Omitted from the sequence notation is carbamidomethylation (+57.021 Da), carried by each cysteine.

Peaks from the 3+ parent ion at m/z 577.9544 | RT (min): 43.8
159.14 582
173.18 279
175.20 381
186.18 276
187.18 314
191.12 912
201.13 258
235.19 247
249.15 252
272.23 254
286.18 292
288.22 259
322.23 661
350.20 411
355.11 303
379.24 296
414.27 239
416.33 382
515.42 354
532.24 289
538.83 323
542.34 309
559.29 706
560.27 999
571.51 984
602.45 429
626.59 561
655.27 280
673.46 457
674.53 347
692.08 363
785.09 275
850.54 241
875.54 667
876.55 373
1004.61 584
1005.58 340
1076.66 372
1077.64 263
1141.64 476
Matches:
  YWLQHESDASVQLR | secure
Modifications: none | Elemental formula: C77H114N22O24 | Matched intensity: 48% | Cleavages seen: 11 of 13 | Protein match: Paraflagellar rod protein (Tb03.5L5.480, Q580U4) | Species: Trypanosoma brucei | Observed mass: 1730.841 Da
Ions assigned:
175.20	y1
288.22	y2
416.33	y3
515.42	y4
602.45	y5
673.46	y6
875.54	y8
1004.61	y9
1141.64	y10
571.51	y10^2+
692.08	y12^2+
785.09	y13^2+
350.20	b2
322.23	a2
159.14	imm W
876.55	y8 isotope
1005.58	y9 isotope

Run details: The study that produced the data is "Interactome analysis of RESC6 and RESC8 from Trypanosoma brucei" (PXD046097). The biological material was derived from Trypanosoma brucei. The sample: strain: procyclic form 29-13; material: mitochondrial extract; extract: streptavidin pulldown of biotinylated proteins; genotype: RESC6-TurboID, RESC14 RNAi. The peptides come from proteins digested with trypsin. Instrument and fragmentation method: Orbitrap Fusion Lumos, HCD. Fragment m/z values are accurate only to about 0.5.